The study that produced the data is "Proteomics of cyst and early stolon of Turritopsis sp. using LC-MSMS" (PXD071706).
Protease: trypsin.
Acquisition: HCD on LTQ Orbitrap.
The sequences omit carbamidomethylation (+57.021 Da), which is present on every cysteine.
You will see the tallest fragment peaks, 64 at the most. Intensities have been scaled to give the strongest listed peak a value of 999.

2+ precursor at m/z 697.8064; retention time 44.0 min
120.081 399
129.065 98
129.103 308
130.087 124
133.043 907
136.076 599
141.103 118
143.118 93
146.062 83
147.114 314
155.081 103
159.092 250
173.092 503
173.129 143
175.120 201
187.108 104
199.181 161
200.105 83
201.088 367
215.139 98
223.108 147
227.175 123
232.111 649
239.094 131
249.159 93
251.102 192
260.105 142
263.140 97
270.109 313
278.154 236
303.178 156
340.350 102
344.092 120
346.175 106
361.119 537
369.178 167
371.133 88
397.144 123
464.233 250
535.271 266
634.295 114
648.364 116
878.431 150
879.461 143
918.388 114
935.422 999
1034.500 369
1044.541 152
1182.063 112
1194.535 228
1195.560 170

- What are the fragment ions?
  - y1-H2O+, 129.103
- y1-NH3+, 130.087
- imm C(cam), 133.043
- y1+, 147.114
- imm W, 159.092
- a2+, 173.092
- b2+, 201.088
- y2+, 278.154
- b3+, 361.119
- y3+, 464.233
- y4+, 535.271
- y9+, 1034.500
- y10+, 1194.535

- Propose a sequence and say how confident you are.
  - AECVGDDIAWMK 0.99

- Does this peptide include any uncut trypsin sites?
  No.

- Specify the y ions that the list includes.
  y1, y2, y3, y4, y9 and y10.

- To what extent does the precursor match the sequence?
  A theoretical m/z of 697.8076 puts the error at -1.7 ppm.

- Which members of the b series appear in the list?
  b2 and b3.